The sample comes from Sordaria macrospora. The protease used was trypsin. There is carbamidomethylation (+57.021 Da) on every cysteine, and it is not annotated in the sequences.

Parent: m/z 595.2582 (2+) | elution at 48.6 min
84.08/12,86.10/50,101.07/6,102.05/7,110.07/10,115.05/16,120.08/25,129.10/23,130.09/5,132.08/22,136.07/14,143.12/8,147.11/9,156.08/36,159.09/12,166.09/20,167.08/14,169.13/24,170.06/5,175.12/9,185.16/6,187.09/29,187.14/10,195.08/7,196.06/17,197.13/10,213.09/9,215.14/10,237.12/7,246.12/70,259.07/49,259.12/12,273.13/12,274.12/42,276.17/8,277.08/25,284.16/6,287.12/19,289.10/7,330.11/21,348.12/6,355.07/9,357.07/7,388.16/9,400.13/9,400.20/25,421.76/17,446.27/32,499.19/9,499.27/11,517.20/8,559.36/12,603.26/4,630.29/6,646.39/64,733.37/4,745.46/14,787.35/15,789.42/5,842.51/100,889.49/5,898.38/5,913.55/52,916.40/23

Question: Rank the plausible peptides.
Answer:
- SWECQVLMH - near certain

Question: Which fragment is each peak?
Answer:
* 246.12 = a(2)
* 86.10 = imm L/I
* 274.12 = b(2)
* 156.08 = y(1)
* 400.20 = y(3)
* 916.40 = y(7)
* 287.12 = y(2)
* 787.35 = y(6)
* 159.09 = imm W
* 499.27 = y(4)
* 110.07 = imm H
* 388.16 = int CQV
* 517.20 = int ECQV
* 102.05 = imm E
* 101.07 = imm Q
* 898.38 = y(7)-H2O